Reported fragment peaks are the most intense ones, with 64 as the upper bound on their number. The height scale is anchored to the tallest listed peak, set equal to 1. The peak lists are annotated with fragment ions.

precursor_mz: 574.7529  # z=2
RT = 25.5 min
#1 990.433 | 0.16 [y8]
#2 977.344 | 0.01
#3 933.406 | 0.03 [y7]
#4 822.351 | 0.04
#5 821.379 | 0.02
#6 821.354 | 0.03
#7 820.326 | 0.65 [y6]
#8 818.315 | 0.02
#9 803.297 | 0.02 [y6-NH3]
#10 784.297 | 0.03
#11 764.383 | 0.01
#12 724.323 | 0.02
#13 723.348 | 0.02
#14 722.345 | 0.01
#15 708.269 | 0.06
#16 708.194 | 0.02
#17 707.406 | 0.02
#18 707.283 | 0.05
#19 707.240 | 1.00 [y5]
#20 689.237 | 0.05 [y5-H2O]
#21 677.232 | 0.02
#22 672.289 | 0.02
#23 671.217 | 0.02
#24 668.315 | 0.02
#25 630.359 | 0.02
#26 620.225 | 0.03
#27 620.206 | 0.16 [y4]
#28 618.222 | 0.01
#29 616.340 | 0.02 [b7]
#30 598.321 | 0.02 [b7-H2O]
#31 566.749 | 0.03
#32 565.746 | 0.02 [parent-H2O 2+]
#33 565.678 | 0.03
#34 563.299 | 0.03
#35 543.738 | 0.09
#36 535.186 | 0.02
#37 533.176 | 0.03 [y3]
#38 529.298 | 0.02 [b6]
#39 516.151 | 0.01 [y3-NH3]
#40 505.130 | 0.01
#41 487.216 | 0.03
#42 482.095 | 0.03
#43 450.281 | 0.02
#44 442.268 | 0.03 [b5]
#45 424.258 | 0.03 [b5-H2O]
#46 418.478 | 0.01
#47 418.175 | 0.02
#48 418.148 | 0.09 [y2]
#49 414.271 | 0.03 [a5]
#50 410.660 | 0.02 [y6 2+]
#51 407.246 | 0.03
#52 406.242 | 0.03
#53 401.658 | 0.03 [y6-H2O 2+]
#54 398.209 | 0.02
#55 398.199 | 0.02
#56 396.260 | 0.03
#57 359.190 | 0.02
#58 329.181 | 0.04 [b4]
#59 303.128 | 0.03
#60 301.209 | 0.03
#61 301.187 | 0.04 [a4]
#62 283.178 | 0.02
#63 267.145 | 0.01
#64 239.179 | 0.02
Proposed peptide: GTGLLSSDY[Phospho]R, 0.99
Modifications: phosphorylation on Y9; Chemical formula: C45H74N13O20P; Calculated mass: 1147.4911 Da; Error: +0.2 ppm; Bond coverage: 7 of 9; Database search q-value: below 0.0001; Species: Homo sapiens

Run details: Species of origin: Homo sapiens. Recorded for this sample: strain: HEK293T; material: cell lysate; extract: TiO2 phosphopeptide enrichment. Cleavage enzyme: trypsin.